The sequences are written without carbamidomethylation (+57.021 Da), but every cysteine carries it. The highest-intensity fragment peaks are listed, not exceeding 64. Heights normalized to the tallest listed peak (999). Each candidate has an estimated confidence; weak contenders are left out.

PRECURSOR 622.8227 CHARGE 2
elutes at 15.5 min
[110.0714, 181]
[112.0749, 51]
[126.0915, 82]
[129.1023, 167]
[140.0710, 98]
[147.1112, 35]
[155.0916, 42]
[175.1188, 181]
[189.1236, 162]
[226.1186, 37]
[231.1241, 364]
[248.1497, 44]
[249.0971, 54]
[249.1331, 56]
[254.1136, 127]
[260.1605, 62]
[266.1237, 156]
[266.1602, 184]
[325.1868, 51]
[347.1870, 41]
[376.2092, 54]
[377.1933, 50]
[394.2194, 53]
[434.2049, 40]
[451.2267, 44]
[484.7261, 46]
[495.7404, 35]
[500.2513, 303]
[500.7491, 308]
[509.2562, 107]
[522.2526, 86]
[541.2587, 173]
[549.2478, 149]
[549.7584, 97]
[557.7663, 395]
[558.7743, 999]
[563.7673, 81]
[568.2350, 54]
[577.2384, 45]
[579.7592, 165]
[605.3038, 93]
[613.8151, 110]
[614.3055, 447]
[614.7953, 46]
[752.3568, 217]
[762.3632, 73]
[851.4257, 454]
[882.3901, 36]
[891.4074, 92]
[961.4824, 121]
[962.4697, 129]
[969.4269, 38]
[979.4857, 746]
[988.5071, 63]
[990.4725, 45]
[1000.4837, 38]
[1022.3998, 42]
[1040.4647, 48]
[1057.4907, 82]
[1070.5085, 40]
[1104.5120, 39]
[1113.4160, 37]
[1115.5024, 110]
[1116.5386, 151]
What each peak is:
175.1188,y1
451.2267,y3
752.3568,y6
851.4257,y7
979.4857,y8
1116.5386,y9
558.7743,y9^2
266.1602,b2
394.2194,b3
434.2049,y3-17
961.4824,y8-18
248.1497,b2-18
249.1331,b2-17
376.2092,b3-18
377.1933,b3-17
605.3038,b5-17
613.8151,parent-18^2
614.3055,parent-17^2
266.1237,internal HQ
110.0714,imm(H)
Sequence: KHQVETAFER (0.99)
Modifications: none
Molecular formula: C54H85N17O17
Error: -0.1 ppm
Explained intensity: 50%
Cleavages seen: 6 of 9

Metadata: The sample: run type: standard. Fragmentation mode: HCD. These are synthetic peptides, not a digest.